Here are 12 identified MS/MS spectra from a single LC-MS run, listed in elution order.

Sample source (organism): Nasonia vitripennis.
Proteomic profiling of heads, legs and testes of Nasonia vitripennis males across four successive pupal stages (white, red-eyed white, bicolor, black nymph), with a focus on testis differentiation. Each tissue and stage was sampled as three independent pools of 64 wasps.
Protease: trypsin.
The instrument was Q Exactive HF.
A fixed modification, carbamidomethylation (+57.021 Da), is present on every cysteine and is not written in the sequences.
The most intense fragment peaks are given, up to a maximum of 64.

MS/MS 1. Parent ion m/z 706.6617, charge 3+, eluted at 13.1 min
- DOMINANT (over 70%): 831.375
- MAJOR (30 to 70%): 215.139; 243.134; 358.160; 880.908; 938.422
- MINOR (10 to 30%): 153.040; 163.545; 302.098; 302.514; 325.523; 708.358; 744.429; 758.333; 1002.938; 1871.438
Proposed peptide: IEDVGEDEDEDKPKDEKK
Probability: 0.90
Calculated monoisotopic mass: 2116.9648 Da | Precursor mass error: -0.7 ppm | Matched intensity: 81% | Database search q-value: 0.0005
Annotation: 215.139 [a2], 243.134 [b2], 302.098 [internal GED], 358.160 [b3], 744.429 [y6], 831.375 [y14++], 880.908 [y15++], 938.422 [y16++], 1002.938 [y17++]

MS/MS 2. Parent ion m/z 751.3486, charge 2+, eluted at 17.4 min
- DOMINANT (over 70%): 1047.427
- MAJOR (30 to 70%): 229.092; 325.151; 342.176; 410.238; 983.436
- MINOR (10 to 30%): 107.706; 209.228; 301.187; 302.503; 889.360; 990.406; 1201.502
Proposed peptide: LNGGLGTSM(+15.99)GCHGPK
Probability: 0.90
Calculated monoisotopic mass: 1500.6813 Da | Precursor mass error: +0.9 ppm | Matched intensity: 77% | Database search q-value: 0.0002
Annotation: 229.092 [internal NGG], 301.187 [y3], 325.151 [b4-NH3], 342.176 [b4], 889.360 [y8], 983.436 [y10-CH4SO], 990.406 [y9], 1047.427 [y10], 1201.502 [b12]

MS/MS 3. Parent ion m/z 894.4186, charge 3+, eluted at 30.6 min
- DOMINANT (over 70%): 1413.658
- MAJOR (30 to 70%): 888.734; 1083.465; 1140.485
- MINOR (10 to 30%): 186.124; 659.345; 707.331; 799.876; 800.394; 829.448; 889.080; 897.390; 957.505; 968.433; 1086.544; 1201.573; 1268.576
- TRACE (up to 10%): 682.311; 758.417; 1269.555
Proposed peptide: RPEPSDSQADGKPDDEGAAVGAAVGER
Probability: 0.90
Calculated monoisotopic mass: 2680.2325 Da | Precursor mass error: +0.6 ppm | Matched intensity: 93% | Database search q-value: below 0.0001
Annotation: 186.124 [internal GK], 659.345 [y7], 682.311 [b6], 707.331 [y15++], 758.417 [y8], 799.876 [y17++], 829.448 [y9], 888.734 [prec-NH3+++], 897.390 [b8], 957.505 [y11], 968.433 [b9], 1083.465 [b10], 1086.544 [y12], 1140.485 [b11], 1201.573 [y13], 1268.576 [b12], 1413.658 [y15]

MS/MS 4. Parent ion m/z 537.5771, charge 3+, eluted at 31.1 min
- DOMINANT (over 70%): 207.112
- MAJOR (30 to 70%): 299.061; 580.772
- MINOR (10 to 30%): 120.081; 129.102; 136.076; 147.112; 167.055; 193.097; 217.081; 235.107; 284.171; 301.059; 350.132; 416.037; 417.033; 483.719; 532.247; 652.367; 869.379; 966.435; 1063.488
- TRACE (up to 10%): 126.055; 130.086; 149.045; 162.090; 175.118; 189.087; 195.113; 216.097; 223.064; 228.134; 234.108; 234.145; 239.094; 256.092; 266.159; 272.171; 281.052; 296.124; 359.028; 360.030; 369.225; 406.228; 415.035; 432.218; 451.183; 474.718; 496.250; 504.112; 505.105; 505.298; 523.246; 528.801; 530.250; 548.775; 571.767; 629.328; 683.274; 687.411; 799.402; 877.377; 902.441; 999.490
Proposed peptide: SFDTPPPPM(+15.99)EPDHK
Probability: 0.99
Calculated monoisotopic mass: 1609.7083 Da | Precursor mass error: +0.8 ppm | Matched intensity: 52% | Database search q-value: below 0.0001
Annotation: 120.081 [immonium F], 129.102 [y1-H2O], 130.086 [y1-NH3], 147.112 [y1], 189.087 [internal DT-CO], 195.113 [internal PP], 207.112 [a2], 217.081 [internal DT], 235.107 [b2], 266.159 [y2-H2O], 284.171 [y2], 350.132 [b3], 451.183 [b4], 474.718 [y8-H2O++], 483.719 [y8++], 496.250 [y4], 523.246 [y9-H2O++], 532.247 [y9++], 548.775 [y10-CH4SO++], 571.767 [y10-H2O++], 580.772 [y10++], 869.379 [y7], 966.435 [y8], 999.490 [y9-CH4SO], 1063.488 [y9]

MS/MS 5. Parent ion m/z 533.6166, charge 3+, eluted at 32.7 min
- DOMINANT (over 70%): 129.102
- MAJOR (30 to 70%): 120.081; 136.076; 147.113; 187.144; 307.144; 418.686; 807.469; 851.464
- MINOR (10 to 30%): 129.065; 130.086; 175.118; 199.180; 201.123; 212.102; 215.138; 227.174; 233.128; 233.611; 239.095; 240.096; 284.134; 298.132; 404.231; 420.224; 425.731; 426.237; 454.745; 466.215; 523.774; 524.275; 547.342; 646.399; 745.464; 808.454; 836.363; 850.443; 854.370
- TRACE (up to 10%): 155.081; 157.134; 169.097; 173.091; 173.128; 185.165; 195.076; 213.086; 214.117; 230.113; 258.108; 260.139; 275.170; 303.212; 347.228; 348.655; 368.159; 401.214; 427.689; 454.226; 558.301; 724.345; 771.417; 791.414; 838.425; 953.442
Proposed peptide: RGHDETGTVIILCK
Probability: 0.99
Calculated monoisotopic mass: 1597.8246 Da | Precursor mass error: +2.1 ppm | Matched intensity: 39% | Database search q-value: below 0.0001
Annotation: 129.102 [y1-H2O], 130.086 [y1-NH3], 147.113 [y1], 233.611 [b4++], 298.132 [b5++], 307.144 [y2], 348.655 [b6++], 368.159 [b7-H2O++], 418.686 [b8-H2O++], 420.224 [y3], 427.689 [b8++], 466.215 [b4], 558.301 [y10-H2O++], 646.399 [y5], 745.464 [y6], 836.363 [b8-H2O], 854.370 [b8], 953.442 [b9]

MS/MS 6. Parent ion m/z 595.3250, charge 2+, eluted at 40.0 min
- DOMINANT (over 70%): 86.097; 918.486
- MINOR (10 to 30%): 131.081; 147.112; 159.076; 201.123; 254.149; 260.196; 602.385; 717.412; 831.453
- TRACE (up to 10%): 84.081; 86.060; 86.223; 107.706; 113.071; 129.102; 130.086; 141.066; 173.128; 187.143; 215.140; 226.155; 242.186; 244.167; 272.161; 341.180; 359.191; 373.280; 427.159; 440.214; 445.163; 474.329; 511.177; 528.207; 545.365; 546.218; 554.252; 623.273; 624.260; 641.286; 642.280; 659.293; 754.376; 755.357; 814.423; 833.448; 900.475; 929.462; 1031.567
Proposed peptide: GTISNDGATILK
Probability: 0.99
Calculated monoisotopic mass: 1188.6350 Da | Precursor mass error: +0.4 ppm | Matched intensity: 90% | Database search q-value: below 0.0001
Annotation: 84.081 [immonium K-NH3], 86.097 [immonium L/I], 129.102 [y1-H2O], 130.086 [y1-NH3], 131.081 [a2], 141.066 [b2-H2O], 147.112 [y1], 159.076 [b2], 173.128 [internal IS-CO], 187.143 [internal TI-CO], 201.123 [internal IS], 215.140 [internal TI], 242.186 [y2-H2O], 244.167 [a3], 254.149 [b3-H2O], 260.196 [y2], 272.161 [b3], 341.180 [b4-H2O], 359.191 [b4], 373.280 [y3], 474.329 [y4], 545.365 [y5], 602.385 [y6], 717.412 [y7], 814.423 [y8-NH3], 831.453 [y8], 900.475 [y9-H2O], 918.486 [y9], 1031.567 [y10]

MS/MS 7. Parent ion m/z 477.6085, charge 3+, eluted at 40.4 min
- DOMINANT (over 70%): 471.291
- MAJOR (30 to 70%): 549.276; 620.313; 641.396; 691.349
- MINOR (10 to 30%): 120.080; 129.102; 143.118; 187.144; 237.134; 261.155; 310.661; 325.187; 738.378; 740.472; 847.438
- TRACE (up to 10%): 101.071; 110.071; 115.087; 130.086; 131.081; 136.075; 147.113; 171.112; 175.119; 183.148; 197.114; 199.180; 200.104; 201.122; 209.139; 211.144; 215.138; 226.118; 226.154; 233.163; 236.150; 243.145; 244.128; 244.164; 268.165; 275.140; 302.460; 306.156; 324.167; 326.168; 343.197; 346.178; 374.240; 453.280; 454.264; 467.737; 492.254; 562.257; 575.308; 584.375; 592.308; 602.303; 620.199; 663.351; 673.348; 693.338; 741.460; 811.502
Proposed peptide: HVSPAGAAVGIPLNK
Probability: 0.99
Calculated monoisotopic mass: 1429.8041 Da | Precursor mass error: -0.3 ppm | Matched intensity: 81% | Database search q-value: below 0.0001
Annotation: 110.071 [immonium H], 129.102 [y1-H2O], 130.086 [y1-NH3], 131.081 [y2++], 143.118 [internal AV-CO], 147.113 [y1], 171.112 [internal AV], 183.148 [internal IP-CO], 200.104 [internal AGA], 209.139 [a2], 211.144 [internal IP], 226.118 [internal PAG], 236.150 [y4++], 237.134 [b2], 243.145 [y2-H2O], 244.128 [y2-NH3], 261.155 [y2], 268.165 [internal GIP], 275.140 [b6++], 306.156 [b3-H2O], 310.661 [b7++], 324.167 [b3], 325.187 [internal PLN], 346.178 [b8++], 374.240 [y3], 453.280 [y4-H2O], 454.264 [y4-NH3], 471.291 [y4], 492.254 [b5], 549.276 [b6], 584.375 [y5], 602.303 [b7-H2O], 620.313 [b7], 641.396 [y6], 663.351 [a8], 691.349 [b8], 811.502 [y8], 847.438 [b10]

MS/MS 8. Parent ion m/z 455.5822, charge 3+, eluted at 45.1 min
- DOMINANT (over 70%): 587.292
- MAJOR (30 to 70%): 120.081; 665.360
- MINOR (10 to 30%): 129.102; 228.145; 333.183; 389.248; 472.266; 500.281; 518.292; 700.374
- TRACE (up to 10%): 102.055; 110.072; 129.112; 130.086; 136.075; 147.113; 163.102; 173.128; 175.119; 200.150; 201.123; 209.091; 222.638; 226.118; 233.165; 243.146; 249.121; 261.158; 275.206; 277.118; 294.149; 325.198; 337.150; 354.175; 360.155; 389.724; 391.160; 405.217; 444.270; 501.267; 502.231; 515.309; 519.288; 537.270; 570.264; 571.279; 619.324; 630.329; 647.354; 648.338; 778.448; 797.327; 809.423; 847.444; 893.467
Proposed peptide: RAPFDLFENKK
Probability: 0.99
Calculated monoisotopic mass: 1363.7248 Da | Precursor mass error: -0.0 ppm | Matched intensity: 90% | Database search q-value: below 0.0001
Annotation: 102.055 [immonium E], 120.081 [immonium F], 129.102 [y1-H2O], 129.112 [a1], 130.086 [y1-NH3], 147.113 [y1], 163.102 [b3++], 200.150 [a2], 228.145 [b2], 233.165 [internal LF-CO], 243.146 [internal NK], 249.121 [internal FE-CO], 261.158 [internal LF], 275.206 [y2], 277.118 [internal FE], 294.149 [b5++], 325.198 [b3], 333.183 [y5++], 360.155 [internal PFD], 389.248 [y3], 389.724 [y6++], 391.160 [internal FEN], 444.270 [a4], 472.266 [b4], 500.281 [y4-H2O], 501.267 [y4-NH3], 518.292 [y4], 570.264 [b5-NH3], 587.292 [b5], 647.354 [y5-H2O], 648.338 [y5-NH3], 665.360 [y5], 700.374 [b6], 778.448 [y6], 847.444 [b7], 893.467 [y7]

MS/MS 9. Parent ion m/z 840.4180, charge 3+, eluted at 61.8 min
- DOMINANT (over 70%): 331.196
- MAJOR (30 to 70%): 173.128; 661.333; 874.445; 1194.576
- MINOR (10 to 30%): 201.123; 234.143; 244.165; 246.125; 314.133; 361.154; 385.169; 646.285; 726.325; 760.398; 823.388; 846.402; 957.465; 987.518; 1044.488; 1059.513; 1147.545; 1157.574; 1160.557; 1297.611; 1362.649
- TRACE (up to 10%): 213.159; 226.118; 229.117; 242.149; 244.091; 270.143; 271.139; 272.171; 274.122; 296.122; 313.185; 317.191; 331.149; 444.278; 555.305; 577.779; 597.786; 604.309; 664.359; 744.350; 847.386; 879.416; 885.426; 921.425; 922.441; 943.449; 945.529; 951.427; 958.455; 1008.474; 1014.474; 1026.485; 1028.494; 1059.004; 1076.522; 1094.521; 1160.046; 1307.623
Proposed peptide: TVCIEKDPTLGGTCLNVGCIPSK
Probability: 0.99
Calculated monoisotopic mass: 2518.2230 Da | Precursor mass error: +3.7 ppm | Matched intensity: 67% | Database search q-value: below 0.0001
Annotation: 173.128 [a2], 201.123 [b2], 234.143 [y2], 246.125 [internal CI-CO], 271.139 [internal NVG], 274.122 [internal CI], 296.122 [internal DPT-H2O], 313.185 [y3-H2O], 314.133 [internal DPT], 331.196 [y3], 361.154 [b3], 444.278 [y4], 604.309 [y5], 661.333 [y6], 760.398 [y7], 823.388 [b15++], 846.402 [b7], 874.445 [y8], 921.425 [b17-NH3++], 943.449 [b8], 958.455 [b18++], 987.518 [y9], 1014.474 [y19-H2O++], 1026.485 [b9-H2O], 1044.488 [b9], 1147.545 [y10], 1157.574 [b10], 1160.046 [y21++], 1160.557 [y21++ isotope], 1362.649 [y13]

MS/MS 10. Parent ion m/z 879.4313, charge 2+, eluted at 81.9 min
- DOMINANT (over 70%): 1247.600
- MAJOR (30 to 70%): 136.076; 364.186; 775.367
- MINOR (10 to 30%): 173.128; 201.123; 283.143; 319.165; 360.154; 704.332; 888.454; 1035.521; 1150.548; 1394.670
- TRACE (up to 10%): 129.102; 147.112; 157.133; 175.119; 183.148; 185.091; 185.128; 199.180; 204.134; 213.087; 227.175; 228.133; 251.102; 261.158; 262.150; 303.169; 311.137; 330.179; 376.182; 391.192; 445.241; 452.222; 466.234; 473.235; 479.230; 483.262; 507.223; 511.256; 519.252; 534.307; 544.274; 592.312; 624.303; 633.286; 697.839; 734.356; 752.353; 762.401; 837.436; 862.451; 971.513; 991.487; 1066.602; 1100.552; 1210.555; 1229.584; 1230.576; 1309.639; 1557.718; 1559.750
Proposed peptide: SLYFPDFIAANQESR
Probability: 0.99
Calculated monoisotopic mass: 1756.8420 Da | Precursor mass error: +3.4 ppm | Matched intensity: 84% | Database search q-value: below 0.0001
Annotation: 136.076 [immonium Y], 157.133 [internal IA-CO], 173.128 [a2], 175.119 [y1], 185.091 [internal PD-CO], 185.128 [internal IA], 201.123 [b2], 213.087 [internal PD], 261.158 [internal FI], 262.150 [y2], 283.143 [internal YF-CO], 311.137 [internal YF], 360.154 [internal FPD], 364.186 [b3], 391.192 [y3], 473.235 [internal PDFI], 483.262 [a4], 507.223 [internal FPDF], 511.256 [b4], 519.252 [y4], 544.274 [internal PDFIA], 624.303 [y11++], 697.839 [y12++], 704.332 [y6], 775.367 [y7], 888.454 [y8], 1035.521 [y9], 1150.548 [y10], 1229.584 [y11-H2O], 1230.576 [y11-NH3], 1247.600 [y11], 1394.670 [y12], 1557.718 [y13]

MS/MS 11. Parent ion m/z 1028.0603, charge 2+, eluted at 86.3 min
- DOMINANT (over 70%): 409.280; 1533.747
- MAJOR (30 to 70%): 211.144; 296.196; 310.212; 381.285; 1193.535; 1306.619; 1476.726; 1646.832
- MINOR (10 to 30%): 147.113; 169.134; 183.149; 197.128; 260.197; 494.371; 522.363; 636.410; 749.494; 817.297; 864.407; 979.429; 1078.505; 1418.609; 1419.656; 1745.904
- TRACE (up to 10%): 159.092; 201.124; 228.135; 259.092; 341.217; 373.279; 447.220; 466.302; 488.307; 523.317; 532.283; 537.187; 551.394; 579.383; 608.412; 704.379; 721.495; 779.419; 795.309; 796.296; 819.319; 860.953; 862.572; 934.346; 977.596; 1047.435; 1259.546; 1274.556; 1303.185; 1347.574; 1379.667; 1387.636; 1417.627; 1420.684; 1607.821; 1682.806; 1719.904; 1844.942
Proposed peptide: LPVVIGGLLDVDCSEDIIK
Probability: 0.99
Calculated monoisotopic mass: 2054.0969 Da | Precursor mass error: +4.4 ppm | Matched intensity: 86% | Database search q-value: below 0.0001
Annotation: 147.113 [y1], 169.134 [internal PV-CO], 183.149 [a2], 197.128 [internal PV], 211.144 [b2], 228.135 [internal IGG], 260.197 [y2], 296.196 [internal PVV], 310.212 [b3], 341.217 [internal IGGL], 373.279 [y3], 381.285 [a4], 409.280 [b4], 466.302 [internal PVVIG], 488.307 [y4], 494.371 [a5], 522.363 [b5], 551.394 [a6], 579.383 [b6], 608.412 [a7], 636.410 [b7], 704.379 [y6], 721.495 [a8], 749.494 [b8], 862.572 [b9], 864.407 [y7], 977.596 [b10], 979.429 [y8], 1078.505 [y9], 1193.535 [y10], 1306.619 [y11], 1476.726 [y13], 1533.747 [y14], 1646.832 [y15], 1682.806 [b16], 1745.904 [y16], 1844.942 [y17]

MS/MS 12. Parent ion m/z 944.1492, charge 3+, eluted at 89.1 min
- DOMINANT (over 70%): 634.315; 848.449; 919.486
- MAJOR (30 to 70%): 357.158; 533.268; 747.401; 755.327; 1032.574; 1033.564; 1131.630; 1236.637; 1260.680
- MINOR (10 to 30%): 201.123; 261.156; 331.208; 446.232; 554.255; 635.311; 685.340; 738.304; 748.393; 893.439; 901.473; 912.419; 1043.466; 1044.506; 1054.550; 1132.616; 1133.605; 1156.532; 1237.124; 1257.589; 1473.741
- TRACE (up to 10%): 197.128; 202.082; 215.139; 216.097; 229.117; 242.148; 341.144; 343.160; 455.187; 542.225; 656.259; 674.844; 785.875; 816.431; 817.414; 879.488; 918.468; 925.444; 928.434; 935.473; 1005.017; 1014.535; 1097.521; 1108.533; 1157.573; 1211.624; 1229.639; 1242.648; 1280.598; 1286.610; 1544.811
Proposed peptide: SNPENNVGLM(+15.99)TLANVEVLATLTSDVGR
Probability: 0.99
Calculated monoisotopic mass: 2829.4178 Da | Precursor mass error: +2.8 ppm | Matched intensity: 57% | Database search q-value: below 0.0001
Annotation: 197.128 [internal TL-H2O], 201.123 [internal VE-CO], 202.082 [b2], 215.139 [internal TL], 229.117 [internal VE], 331.208 [y3], 341.144 [internal NPE], 343.160 [internal NVE], 446.232 [y4], 455.187 [internal NPEN], 533.268 [y5], 542.225 [b5], 554.255 [internal PENNV], 634.315 [y6], 656.259 [b6], 738.304 [b7-NH3], 747.401 [y7], 755.327 [b7], 848.449 [y8], 901.473 [y9-H2O], 919.486 [y9], 925.444 [b9], 1032.574 [y10], 1131.630 [y11], 1242.648 [y12-H2O], 1260.680 [y12], 1286.610 [b12], 1544.811 [y15]